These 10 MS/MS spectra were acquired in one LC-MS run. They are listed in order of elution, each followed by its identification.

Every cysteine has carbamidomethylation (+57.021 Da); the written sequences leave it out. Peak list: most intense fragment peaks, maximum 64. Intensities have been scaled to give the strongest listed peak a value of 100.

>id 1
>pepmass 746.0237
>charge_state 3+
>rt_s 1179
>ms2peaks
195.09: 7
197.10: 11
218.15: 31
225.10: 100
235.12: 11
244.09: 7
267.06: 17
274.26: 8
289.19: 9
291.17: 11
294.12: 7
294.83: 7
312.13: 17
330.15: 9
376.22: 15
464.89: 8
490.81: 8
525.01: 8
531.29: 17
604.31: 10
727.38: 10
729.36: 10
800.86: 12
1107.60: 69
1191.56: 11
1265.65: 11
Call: HSM[+15.9949]NTSAGTRPTVDQPYSAAK at M+1, probability 85%
What each peak is:
y2	218.15
y3	289.19
y4	376.22
b2	225.10
b5(2+)	294.12
a2	197.10

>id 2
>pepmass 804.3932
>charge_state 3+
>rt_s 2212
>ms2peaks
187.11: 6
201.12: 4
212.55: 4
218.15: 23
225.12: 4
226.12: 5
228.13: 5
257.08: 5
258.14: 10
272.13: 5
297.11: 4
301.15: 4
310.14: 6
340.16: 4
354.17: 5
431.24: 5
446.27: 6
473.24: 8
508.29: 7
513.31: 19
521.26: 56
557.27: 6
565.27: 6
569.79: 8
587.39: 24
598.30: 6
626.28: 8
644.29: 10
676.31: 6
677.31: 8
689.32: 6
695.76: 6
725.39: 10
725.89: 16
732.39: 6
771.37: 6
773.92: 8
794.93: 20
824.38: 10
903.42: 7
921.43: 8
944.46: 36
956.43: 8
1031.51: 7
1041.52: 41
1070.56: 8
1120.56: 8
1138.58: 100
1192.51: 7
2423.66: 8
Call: AVEDSAAATSAAGAVPPPDANTVEAK at M+1, probability 90%
What each peak is:
y2	218.15
y4	446.27
y7	732.39
y9	944.46
y10	1041.52
y10(2+)	521.26
y11	1138.58
y11(2+)	569.79
y24(2+)	1120.56
b7	644.29
b10	903.42
y2-NH3	201.12
b7-H2O	626.28
b11-H2O	956.43
internal GAV	228.13
internal SAAA	301.15
internal PPD	310.14

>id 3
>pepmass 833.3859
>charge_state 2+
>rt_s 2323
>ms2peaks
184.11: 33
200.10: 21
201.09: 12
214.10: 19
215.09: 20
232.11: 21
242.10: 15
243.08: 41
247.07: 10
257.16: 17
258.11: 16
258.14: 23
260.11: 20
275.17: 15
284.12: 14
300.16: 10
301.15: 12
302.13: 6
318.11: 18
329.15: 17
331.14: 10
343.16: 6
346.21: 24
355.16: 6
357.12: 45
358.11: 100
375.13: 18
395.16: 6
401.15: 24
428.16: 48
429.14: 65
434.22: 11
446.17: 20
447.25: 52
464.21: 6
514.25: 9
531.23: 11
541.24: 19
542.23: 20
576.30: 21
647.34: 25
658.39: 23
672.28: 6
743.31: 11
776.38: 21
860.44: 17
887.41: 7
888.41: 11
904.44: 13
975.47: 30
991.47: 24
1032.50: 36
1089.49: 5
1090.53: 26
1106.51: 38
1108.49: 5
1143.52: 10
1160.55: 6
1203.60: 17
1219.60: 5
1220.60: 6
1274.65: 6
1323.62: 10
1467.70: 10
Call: QMDAIMAQEAETAQK at M+1, probability 99%
What each peak is:
y2	275.17
y3	346.21
y4	447.25
y5	576.30
y6	647.34
y7	776.38
y8	904.44
y9	975.47
y10	1106.51
y11	1219.60
b2	260.11
b3	375.13
b4	446.17
y2-H2O	257.16
y2-NH3	258.14
y8-NH3	887.41
y10-NH3	1089.49
b2-H2O	242.10
b2-NH3	243.08
b3-H2O	357.12
b3-NH3	358.11
b4-H2O	428.16
b4-NH3	429.14
b5-H2O	541.24
b5-NH3	542.23
b6-H2O	672.28
b7-H2O	743.31
a2	232.11
internal AQ	200.10
internal EA	201.09
internal MD	247.07
internal QE	258.11
internal AET-H2O	284.12
internal DAI	300.16
internal TAQ	301.15
internal AET	302.13
internal MDA	318.11
internal AQE	329.15
internal MAQ	331.14
y8-NH3 isotope	888.41

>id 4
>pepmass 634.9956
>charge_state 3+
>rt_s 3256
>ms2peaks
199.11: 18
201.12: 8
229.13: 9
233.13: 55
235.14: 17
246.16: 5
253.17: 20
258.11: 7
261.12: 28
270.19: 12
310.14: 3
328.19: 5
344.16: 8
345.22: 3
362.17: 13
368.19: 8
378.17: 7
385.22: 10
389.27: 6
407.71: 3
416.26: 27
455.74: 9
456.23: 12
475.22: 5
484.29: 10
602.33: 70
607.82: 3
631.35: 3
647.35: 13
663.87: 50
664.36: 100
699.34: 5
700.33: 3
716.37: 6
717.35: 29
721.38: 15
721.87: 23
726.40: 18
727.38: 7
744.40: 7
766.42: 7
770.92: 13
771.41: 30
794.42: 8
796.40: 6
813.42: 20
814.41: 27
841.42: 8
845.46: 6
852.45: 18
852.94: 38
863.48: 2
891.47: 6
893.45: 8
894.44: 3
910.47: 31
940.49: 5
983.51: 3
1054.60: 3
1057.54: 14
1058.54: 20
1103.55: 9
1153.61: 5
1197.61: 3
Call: TPYVDLRFPPN[+0.9840]GEAVAR, probability 98%
What each peak is:
y2	246.16
y3	345.22
y4	416.26
y6	602.33
y7	717.35
y8	814.41
y8(2+)	407.71
y9(2+)	456.23
y10	1058.54
y11(2+)	607.82
y12(2+)	664.36
y13(2+)	721.87
y14(2+)	771.41
y15(2+)	852.94
b2	199.11
b3	362.17
b7	845.46
y2-NH3	229.13
y3-NH3	328.19
y7-H2O	699.34
y7-NH3	700.33
y8-H2O	796.40
y9-H2O	893.45
y9-NH3	894.44
y11-NH3	1197.61
b3-H2O	344.16
internal PY-CO	233.13
internal GEA	258.11
internal PY	261.12
internal LR	270.19
internal PPN[+0.9840]	310.14
internal YVD	378.17
internal PYVD	475.22
internal VDLR	484.29
internal PYVDLR	744.40

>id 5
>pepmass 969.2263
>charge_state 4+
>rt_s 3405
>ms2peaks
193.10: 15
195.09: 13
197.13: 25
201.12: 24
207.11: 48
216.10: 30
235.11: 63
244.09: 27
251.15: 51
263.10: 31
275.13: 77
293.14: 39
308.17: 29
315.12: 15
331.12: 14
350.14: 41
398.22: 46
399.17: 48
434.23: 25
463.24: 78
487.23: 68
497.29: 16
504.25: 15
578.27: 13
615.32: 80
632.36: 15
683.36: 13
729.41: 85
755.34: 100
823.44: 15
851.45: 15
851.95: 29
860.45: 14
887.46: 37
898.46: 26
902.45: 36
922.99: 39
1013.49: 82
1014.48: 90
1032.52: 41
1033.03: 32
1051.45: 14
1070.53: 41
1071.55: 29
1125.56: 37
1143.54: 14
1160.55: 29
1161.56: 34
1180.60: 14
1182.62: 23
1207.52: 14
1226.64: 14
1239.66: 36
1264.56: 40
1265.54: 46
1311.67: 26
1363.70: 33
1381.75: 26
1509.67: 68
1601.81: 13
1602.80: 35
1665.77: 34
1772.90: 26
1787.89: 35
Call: SQDRKPWDFSFDIGEGYAAGPAIHRPAPGAVDLGHH at M+2, probability 99%
What each peak is:
y2	293.14
y4	463.24
y5	578.27
y9	902.45
y11	1070.53
y12	1226.64
y13	1363.70
y17(2+)	851.45
y18	1772.90
y21(2+)	1032.52
y23(2+)	1125.56
b2	216.10
b3	331.12
b4	487.23
b5	615.32
b7	898.46
b8	1013.49
b9	1160.55
b12	1509.67
b12(2+)	755.34
y2-H2O	275.13
b4-H2O(2+)	235.11
internal GH	195.09
internal QD	244.09
internal IH	251.15
internal DF	263.10
internal LGH	308.17
internal DFS	350.14
internal PWD	399.17
y17(2+) isotope	851.95
b9 isotope	1161.56

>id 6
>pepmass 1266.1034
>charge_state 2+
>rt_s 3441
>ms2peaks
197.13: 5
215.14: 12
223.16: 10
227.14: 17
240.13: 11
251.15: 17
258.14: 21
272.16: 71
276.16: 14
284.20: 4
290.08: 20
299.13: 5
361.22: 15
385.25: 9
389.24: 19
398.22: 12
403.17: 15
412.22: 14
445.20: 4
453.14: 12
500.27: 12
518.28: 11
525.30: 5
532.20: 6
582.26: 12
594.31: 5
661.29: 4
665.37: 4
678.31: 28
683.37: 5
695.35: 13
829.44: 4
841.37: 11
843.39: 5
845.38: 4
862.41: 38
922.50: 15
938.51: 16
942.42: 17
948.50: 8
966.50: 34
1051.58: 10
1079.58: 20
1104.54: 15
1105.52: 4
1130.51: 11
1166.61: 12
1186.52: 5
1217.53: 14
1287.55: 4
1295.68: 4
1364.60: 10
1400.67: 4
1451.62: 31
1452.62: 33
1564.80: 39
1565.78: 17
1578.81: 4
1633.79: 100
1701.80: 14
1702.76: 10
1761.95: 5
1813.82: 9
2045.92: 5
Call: SALLTGSAQHISFSGMTYCELEK at M+1, probability 99%
What each peak is:
y2	276.16
y3	389.24
y4	518.28
y5	678.31
y6	841.37
y7	942.42
y9	1130.51
y10	1217.53
y11	1364.60
y12	1451.62
b3	272.16
b4	385.25
b9	829.44
b10	966.50
b11	1079.58
b12	1166.61
y2-H2O	258.14
y4-H2O	500.27
y5-NH3	661.29
b6-H2O	525.30
b8-H2O	683.37
b10-H2O	948.50
b13-H2O	1295.68
a10	938.51
internal CEL	403.17
internal YCE	453.14
internal CELE	532.20
y12 isotope	1452.62

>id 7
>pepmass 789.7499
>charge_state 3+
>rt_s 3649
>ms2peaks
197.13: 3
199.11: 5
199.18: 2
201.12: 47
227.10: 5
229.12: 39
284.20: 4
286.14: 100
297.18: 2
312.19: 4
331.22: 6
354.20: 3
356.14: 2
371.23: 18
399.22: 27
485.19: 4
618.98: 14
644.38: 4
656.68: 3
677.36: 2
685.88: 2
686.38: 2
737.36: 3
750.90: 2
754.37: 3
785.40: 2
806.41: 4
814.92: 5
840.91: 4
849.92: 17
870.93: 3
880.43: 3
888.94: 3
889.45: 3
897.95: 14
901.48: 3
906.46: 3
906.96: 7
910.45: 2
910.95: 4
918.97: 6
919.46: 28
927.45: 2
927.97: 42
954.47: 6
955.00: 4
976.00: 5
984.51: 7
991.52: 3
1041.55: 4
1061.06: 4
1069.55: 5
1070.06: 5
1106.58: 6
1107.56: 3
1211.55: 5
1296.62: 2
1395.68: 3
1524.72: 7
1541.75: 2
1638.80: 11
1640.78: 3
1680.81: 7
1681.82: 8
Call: DLGLIPEEELRAEQEAIERR at M+1, probability 90%
What each peak is:
y2	331.22
y5	644.38
y7	901.48
y11(2+)	685.88
y13(2+)	814.92
y15(2+)	927.97
y16(2+)	984.51
b2	229.12
b3	286.14
b4	399.22
y11-NH3(2+)	677.36
y13-NH3(2+)	806.41
y14-NH3(2+)	870.93
y15-H2O(2+)	918.97
y15-NH3(2+)	919.46
y16-NH3(2+)	976.00
y18-NH3(2+)	1061.06
b16-NH3(2+)	888.94
a2	201.12
a4	371.23
internal PE-CO	199.11
internal PE	227.10
internal LGL	284.20
internal PEE	356.14
internal PEEE	485.19
internal PEEELR	754.37
y11(2+) isotope	686.38
b16-NH3(2+) isotope	889.45

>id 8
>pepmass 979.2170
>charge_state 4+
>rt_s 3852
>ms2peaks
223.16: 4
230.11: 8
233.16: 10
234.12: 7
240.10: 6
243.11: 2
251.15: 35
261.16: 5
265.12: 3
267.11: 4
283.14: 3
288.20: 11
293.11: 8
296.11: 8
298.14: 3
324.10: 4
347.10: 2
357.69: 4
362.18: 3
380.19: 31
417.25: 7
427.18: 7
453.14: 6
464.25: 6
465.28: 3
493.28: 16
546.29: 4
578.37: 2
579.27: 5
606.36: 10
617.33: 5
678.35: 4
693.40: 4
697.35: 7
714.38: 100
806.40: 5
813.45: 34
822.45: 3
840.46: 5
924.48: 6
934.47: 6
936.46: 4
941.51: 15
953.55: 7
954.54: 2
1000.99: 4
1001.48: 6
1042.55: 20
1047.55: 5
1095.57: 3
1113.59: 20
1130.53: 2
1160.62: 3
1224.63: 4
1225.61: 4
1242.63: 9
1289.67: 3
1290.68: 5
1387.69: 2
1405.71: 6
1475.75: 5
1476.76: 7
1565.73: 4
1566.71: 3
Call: LHEILSFIQTHSFTCGESTSACYEATQVPAEELR at M+2, probability 99%
What each peak is:
y2	288.20
y3	417.25
y4	546.29
y5	617.33
y6	714.38
y6(2+)	357.69
y7	813.45
y8	941.51
y9	1042.55
y10	1113.59
y11	1242.63
y12	1405.71
y13	1565.73
b2	251.15
b3	380.19
b4	493.28
b5	606.36
b6	693.40
b7	840.46
b8	953.55
b16(2+)	936.46
b17(2+)	1000.99
y6-NH3	697.35
y8-NH3	924.48
y11-H2O	1224.63
y11-NH3	1225.61
y12-H2O	1387.69
b3-H2O	362.18
b7-H2O	822.45
a2	223.16
a4	465.28
a5	578.37
internal QT	230.11
internal FI-CO	233.16
internal FI	261.16
internal YE-CO	265.12
internal HE	267.11
internal YE	293.11
internal CY-CO	296.11
internal PAE	298.14
internal CY	324.10
internal CGE	347.10
internal PAEE	427.18
internal CYE	453.14
b17(2+) isotope	1001.48

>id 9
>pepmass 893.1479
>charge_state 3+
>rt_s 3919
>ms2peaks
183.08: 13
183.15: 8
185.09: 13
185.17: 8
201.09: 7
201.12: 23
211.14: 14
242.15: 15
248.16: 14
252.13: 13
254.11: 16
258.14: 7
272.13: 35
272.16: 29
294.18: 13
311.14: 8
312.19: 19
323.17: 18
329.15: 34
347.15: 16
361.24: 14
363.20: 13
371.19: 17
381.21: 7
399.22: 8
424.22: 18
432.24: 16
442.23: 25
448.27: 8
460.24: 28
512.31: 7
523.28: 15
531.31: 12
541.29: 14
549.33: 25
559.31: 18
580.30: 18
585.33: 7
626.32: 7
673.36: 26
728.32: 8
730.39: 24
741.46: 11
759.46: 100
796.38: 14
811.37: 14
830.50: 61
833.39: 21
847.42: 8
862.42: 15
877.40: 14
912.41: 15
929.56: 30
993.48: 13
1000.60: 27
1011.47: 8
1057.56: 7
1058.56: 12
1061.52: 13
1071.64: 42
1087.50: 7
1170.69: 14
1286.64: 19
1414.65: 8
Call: STTGLVGPSSTSAASTTVAAVAPLTSLTK at M+1, probability 90%
What each peak is:
y2	248.16
y3	361.24
y4	448.27
y5	549.33
y7	759.46
y8	830.50
y9	929.56
y10	1000.60
y11	1071.64
b4	347.15
b5	460.24
b6	559.31
y5-H2O	531.31
y7-H2O	741.46
b3-H2O	272.13
b4-H2O	329.15
b5-H2O	442.23
b6-H2O	541.29
a5	432.24
internal PL-CO	183.15
internal PS	185.09
internal TV	201.12
internal PL	211.14
internal VAA	242.15
internal TGL	272.16
internal PLT-H2O	294.18
internal PLT	312.19
internal PLTS	399.22
internal PLTSL	512.31

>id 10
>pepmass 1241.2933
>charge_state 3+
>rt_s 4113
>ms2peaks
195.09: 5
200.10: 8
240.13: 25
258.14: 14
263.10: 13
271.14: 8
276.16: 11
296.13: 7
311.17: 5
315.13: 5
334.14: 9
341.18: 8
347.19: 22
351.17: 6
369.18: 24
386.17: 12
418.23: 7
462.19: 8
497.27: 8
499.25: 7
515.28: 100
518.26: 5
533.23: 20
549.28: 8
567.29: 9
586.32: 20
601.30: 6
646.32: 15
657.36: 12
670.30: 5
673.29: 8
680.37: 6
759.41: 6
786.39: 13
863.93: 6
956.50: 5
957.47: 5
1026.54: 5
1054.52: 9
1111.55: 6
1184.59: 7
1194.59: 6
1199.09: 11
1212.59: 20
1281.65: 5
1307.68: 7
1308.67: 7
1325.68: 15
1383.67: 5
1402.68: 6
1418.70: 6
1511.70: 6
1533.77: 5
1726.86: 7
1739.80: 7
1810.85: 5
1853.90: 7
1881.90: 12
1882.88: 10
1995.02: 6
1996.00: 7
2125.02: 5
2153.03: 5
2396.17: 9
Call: FDAQALLSAHGTIPASVEADQREVEEAVEAAPAAEK at M+1, probability 99%
What each peak is:
y2	276.16
y3	347.19
y4	418.23
y5	515.28
y5(2+)	258.14
y6	586.32
y7	657.36
y8	786.39
y10	956.50
y16	1726.86
y16(2+)	863.93
y23	2396.17
y27(2+)	1402.68
b2	263.10
b3	334.14
b4	462.19
b5	533.23
b6	646.32
b7	759.41
b10	1054.52
b11	1111.55
b12	1212.59
b13	1325.68
b27(2+)	1418.70
y5-H2O	497.27
b12-H2O	1194.59
b13-H2O	1307.68
b13-NH3	1308.67
internal HG	195.09
internal AQ	200.10
internal AAP	240.13
internal AQA	271.14
internal SAH	296.13
internal AAPA	311.17
internal DAQ	315.13
internal EAAP	369.18
internal DAQA	386.17

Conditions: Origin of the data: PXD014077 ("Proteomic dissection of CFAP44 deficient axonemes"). Derived from Leishmania mexicana MHOM/GT/2001/U1103. The study asks how loss of the axonemal protein CFAP44 changes the protein composition of the Leishmania mexicana flagellar axoneme. Flagellar skeletons were purified from CFAP44 knockout promastigotes and the parental Cas9 T7 line and compared by label-free quantitative proteomics. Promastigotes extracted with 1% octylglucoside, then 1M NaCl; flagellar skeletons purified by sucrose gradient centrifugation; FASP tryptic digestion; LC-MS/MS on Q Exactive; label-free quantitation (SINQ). Sample details: strain: MHOM/GT/2001/U1103 Cas9 T7; material: flagellar skeletons (axonemes) of promastigotes; genotype: parental (Cas9 T7); extract: detergent- and salt-insoluble flagellar skeleton fraction. Digested with trypsin. Instrument: Q Exactive (fragmentation by HCD).